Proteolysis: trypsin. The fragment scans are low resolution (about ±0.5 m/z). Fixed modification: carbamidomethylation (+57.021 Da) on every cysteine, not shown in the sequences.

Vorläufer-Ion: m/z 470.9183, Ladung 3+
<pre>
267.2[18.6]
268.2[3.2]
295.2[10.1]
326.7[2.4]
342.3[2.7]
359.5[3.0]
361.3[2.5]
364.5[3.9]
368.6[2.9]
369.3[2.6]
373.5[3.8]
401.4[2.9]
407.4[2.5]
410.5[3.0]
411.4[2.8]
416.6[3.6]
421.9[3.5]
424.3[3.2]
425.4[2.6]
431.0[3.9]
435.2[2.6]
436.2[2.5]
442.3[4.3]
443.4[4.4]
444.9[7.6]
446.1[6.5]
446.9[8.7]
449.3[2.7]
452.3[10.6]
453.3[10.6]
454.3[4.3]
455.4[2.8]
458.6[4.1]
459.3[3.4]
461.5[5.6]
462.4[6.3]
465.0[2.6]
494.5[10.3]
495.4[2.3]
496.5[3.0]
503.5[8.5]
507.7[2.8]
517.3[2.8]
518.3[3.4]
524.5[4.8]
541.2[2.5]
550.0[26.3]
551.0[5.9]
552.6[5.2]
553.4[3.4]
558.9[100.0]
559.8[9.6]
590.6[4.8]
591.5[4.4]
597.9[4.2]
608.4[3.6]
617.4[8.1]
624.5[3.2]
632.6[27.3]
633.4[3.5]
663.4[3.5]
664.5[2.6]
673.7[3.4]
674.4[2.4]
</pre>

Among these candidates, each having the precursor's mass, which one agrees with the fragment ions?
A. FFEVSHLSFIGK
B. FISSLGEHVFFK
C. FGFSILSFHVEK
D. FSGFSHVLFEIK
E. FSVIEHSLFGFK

FFEVSHLSFIGK (A).

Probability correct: 99%
What each peak is: 267.2 a2; 295.2 b2; 424.3 b3; 494.5 y9^2; 550.0 y10-H2O^2; 558.9 y10^2; 632.6 y11^2